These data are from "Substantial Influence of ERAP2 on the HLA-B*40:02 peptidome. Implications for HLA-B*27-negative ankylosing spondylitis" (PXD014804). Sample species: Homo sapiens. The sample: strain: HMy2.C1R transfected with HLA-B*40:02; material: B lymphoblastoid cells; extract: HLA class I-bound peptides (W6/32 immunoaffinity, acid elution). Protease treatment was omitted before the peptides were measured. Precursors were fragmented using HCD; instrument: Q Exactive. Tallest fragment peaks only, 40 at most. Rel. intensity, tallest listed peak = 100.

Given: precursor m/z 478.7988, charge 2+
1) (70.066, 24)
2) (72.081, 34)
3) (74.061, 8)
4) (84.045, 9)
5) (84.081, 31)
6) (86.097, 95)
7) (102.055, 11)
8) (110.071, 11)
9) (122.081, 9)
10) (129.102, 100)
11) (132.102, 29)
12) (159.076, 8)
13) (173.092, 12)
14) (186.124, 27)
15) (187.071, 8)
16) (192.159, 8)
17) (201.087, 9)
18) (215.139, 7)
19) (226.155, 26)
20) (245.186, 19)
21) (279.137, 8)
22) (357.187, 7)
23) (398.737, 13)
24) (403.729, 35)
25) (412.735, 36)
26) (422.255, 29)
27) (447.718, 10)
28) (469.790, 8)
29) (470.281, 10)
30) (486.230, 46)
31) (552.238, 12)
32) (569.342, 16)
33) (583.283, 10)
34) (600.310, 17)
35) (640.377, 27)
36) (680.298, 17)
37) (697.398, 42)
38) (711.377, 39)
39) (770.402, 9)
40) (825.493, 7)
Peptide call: AERLVAGKL, probability 0.99
Modified residues: none
Elemental formula: C42H77N13O12
Calculated mass: 955.5815 Da
Matched intensity: 38%
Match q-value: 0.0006
Protein match: Dolichyl-diphosphooligosaccharide--protein glycosyltransferase subunit 1 (RPN1, P04843)
Protein's organism: Homo sapiens
Order taken from the database: A1-E2, L4-V5
Annotation: immonium V = 72.08; immonium E-H2O = 84.05; immonium K-NH3 = 84.08; immonium L/I = 86.10; immonium E = 102.06; y1 = 132.10; a2 = 173.09; b2 = 201.09; b3 = 357.19; parent-H2O++ = 469.79; b5 = 569.34; b6 = 640.38; b7 = 697.40; b8 = 825.49